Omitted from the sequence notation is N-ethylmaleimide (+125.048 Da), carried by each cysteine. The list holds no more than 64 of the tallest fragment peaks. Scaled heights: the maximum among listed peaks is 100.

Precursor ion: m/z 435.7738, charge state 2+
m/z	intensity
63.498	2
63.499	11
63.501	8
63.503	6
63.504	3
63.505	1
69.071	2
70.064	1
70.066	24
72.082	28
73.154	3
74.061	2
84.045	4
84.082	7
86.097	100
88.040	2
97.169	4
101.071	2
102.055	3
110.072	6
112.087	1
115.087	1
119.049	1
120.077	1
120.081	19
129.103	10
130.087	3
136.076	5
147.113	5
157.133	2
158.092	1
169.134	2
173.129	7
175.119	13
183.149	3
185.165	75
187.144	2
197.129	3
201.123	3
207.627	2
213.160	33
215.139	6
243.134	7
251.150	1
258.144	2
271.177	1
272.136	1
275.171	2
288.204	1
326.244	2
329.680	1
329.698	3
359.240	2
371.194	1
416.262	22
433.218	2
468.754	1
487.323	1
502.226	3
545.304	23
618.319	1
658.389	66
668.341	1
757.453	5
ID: LVLEGALR [0.99]
Elemental formula: C39H71N11O11
Precursor error: -0.5 ppm
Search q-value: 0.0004
Protein match: LD40758p (Rassf, Q9VCQ7)
Protein's organism: Drosophila melanogaster
Precursor neutral mass: 869.533 Da
Order taken from the database: none
Assigned peaks: y1 +R 175.119, y2 +L 288.204, y3 +A 359.240, y4 +G 416.262, y5 +E 545.304, y6 +L 658.389, y6²⁺ 329.698, y7 +V 757.453, b2 +LV 213.160, b3 +L 326.244, y1-NH3 158.092, y2-NH3 271.177, a2 185.165, LE-CO internal 215.139, LE internal 243.134, LEGA internal 371.194, imm. V 72.082, imm. E-H2O 84.045, imm. L/I 86.097, imm. E 102.055, imm. R-NH3 112.087

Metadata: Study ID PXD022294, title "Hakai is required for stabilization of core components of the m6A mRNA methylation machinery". Organism: Drosophila melanogaster. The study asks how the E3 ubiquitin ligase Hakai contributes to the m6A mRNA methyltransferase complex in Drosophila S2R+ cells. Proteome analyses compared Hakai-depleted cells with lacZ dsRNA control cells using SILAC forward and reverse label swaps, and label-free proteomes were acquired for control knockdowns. Recorded for this sample: strain: S2R+; material: cells; genotype: control knockdown (lacZ dsRNA). Digestion was done with trypsin. Instrument: Q Exactive Plus, HCD.